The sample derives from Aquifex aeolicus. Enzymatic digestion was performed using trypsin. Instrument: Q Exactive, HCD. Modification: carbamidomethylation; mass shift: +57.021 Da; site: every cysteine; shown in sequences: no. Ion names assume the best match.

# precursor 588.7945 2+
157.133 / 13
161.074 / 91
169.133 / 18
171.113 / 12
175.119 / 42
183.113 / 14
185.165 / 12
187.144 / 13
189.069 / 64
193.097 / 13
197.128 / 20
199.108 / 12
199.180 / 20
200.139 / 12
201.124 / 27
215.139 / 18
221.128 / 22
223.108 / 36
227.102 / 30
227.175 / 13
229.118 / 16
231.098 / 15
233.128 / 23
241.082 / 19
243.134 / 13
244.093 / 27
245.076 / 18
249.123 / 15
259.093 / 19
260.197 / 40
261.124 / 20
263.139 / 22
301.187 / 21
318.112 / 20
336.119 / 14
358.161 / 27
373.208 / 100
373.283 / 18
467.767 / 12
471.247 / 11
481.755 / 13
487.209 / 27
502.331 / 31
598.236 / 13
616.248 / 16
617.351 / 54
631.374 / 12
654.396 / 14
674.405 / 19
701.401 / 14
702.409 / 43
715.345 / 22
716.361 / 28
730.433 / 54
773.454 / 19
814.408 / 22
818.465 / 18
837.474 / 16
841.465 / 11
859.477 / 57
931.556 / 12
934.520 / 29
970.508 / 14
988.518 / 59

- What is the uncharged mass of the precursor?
  1175.574 Da, from (m/z − 1.00728) × 2.

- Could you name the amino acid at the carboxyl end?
  K (lysine).

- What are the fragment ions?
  [(260.197, "y2 +LK"), (373.283, "y3 +I"), (617.351, "y5 +DE"), (730.433, "y6 +I"), (859.477, "y7 +E"), (988.518, "y8 +E"), (189.069, "b2 +GM"), (318.112, "b3 +E"), (841.465, "y7-H2O"), (970.508, "y8-H2O"), (161.074, "a2"), (358.161, "internal EID"), (471.247, "internal IDEI")]

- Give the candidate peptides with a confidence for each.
  GMEEIDEILK - 99%

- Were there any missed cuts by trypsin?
  None.

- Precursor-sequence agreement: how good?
  Computed m/z 588.7945, giving 0.0 ppm error.

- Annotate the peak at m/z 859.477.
  The ion observed at m/z 859.477 is y7. It represents the last 7 residues (EIDEILK), charge 1+.

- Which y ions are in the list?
  y2, y3, y5, y6, y7 and y8.